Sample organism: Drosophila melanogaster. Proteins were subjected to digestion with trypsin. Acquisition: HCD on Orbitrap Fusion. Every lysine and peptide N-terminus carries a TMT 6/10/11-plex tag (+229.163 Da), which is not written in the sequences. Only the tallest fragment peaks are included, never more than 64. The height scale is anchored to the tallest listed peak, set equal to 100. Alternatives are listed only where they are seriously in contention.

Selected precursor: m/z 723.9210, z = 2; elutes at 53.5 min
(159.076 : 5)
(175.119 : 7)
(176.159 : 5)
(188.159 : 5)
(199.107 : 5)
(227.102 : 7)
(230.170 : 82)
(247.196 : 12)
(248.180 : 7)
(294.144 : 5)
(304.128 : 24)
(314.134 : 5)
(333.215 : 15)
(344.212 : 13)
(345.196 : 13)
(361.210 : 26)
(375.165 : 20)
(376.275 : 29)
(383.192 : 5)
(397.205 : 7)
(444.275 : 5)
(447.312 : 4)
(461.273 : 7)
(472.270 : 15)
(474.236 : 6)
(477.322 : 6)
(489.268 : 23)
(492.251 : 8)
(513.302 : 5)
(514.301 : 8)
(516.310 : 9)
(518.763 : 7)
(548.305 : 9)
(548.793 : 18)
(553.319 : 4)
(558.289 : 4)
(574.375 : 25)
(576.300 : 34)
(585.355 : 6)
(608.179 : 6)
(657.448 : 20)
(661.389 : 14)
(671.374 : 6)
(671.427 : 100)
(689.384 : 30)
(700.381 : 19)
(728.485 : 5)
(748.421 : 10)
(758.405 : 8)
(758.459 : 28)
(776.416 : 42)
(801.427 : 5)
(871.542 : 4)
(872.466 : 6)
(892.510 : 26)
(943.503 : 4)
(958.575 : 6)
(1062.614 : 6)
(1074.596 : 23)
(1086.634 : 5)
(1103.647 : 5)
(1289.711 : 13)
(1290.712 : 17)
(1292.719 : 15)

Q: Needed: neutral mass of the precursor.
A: Result 1445.827 Da; calc: (m/z − 1.00728) × 2.

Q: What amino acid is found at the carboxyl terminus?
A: The residue is lysine (K).

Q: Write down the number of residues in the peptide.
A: 9 residues.

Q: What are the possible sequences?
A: MQSLSPPTK
ID confidence: high
Other possibilities: none found

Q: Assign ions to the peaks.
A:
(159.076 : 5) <unknown>
(175.119 : 7) <unknown>
(176.159 : 5) <unknown>
(188.159 : 5) <unknown>
(199.107 : 5) <internal PT>
(227.102 : 7) <unknown>
(230.170 : 82) <tag ion>
(247.196 : 12) <unknown>
(248.180 : 7) <unknown>
(294.144 : 5) <unknown>
(304.128 : 24) <unknown>
(314.134 : 5) <unknown>
(333.215 : 15) <a1+>
(344.212 : 13) <unknown>
(345.196 : 13) <unknown>
(361.210 : 26) <b1+>
(375.165 : 20) <unknown>
(376.275 : 29) <y1+>
(383.192 : 5) <internal SPPT>
(397.205 : 7) <unknown>
(444.275 : 5) <unknown>
(447.312 : 4) <unknown>
(461.273 : 7) <a2+>
(472.270 : 15) <unknown>
(474.236 : 6) <unknown>
(477.322 : 6) <y2+>
(489.268 : 23) <b2+>
(492.251 : 8) <unknown>
(513.302 : 5) <unknown>
(514.301 : 8) <unknown>
(516.310 : 9) <unknown>
(518.763 : 7) <unknown>
(548.305 : 9) <a3+>
(548.793 : 18) <unknown>
(553.319 : 4) <unknown>
(558.289 : 4) <b3-H2O+>
(574.375 : 25) <y3+>
(576.300 : 34) <b3+>
(585.355 : 6) <unknown>
(608.179 : 6) <unknown>
(657.448 : 20) <unknown>
(661.389 : 14) <a4+>
(671.374 : 6) <b4-H2O+>
(671.427 : 100) <y4+>
(689.384 : 30) <b4+>
(700.381 : 19) <unknown>
(728.485 : 5) <unknown>
(748.421 : 10) <a5+>
(758.405 : 8) <b5-H2O+>
(758.459 : 28) <y5+>
(776.416 : 42) <b5+>
(801.427 : 5) <unknown>
(871.542 : 4) <y6+>
(872.466 : 6) <unknown>
(892.510 : 26) <unknown>
(943.503 : 4) <unknown>
(958.575 : 6) <y7+>
(1062.614 : 6) <unknown>
(1074.596 : 23) <unknown>
(1086.634 : 5) <y8+>
(1103.647 : 5) <unknown>
(1289.711 : 13) <unknown>
(1290.712 : 17) <unknown>
(1292.719 : 15) <unknown>

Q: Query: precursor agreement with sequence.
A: With a calculated m/z of 723.9232, the error comes to -3.0 ppm.